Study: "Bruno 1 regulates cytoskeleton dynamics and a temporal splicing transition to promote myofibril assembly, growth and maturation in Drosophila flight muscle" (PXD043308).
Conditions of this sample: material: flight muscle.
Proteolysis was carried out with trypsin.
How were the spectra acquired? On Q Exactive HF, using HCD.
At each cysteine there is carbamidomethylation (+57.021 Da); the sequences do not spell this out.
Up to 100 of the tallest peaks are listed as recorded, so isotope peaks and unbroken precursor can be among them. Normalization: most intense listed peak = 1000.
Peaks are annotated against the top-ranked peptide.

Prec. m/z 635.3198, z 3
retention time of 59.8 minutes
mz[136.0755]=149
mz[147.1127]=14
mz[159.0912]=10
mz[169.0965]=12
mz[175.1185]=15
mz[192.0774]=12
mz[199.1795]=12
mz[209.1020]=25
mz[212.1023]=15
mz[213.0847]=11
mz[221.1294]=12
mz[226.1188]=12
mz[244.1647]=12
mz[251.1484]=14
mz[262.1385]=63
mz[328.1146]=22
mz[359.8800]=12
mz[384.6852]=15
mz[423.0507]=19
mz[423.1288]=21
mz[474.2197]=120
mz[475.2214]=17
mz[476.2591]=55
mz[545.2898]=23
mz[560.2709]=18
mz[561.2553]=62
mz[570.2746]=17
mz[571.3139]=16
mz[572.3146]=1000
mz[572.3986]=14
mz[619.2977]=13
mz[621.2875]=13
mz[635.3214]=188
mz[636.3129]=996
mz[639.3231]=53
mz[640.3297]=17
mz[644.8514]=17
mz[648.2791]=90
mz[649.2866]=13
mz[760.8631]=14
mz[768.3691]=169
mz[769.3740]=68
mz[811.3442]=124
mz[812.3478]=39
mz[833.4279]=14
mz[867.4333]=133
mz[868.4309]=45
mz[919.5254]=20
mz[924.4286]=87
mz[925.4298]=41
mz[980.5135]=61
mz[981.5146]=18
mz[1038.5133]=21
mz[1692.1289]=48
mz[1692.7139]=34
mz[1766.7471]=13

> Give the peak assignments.
immonium Y at 136.0755, y(1) at 147.1127, AP internal at 169.0965, b(2) at 209.1020, PD internal at 213.0847, APG internal at 226.1188, y(2) at 262.1385, PDD internal at 328.1146, b(7)²⁺ at 384.6852, y(4) at 474.2197, y(4) M+1 at 475.2214, b(5) at 476.2591, y(10)-NH3²⁺ at 560.2709, y(5) at 561.2553, p³⁺ at 635.3214, b(6) at 639.3231, b(6) M+1 at 640.3297, y(6) at 648.2791, y(6) M+1 at 649.2866, b(7) at 768.3691, b(7) M+1 at 769.3740, y(7) at 811.3442, y(7) M+1 at 812.3478, b(8) at 867.4333, b(8) M+1 at 868.4309, y(8) at 924.4286, y(8) M+1 at 925.4298, b(9) at 980.5135, b(9) M+1 at 981.5146

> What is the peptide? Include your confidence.
HAPGLYEVIIYSSPDDK (very high)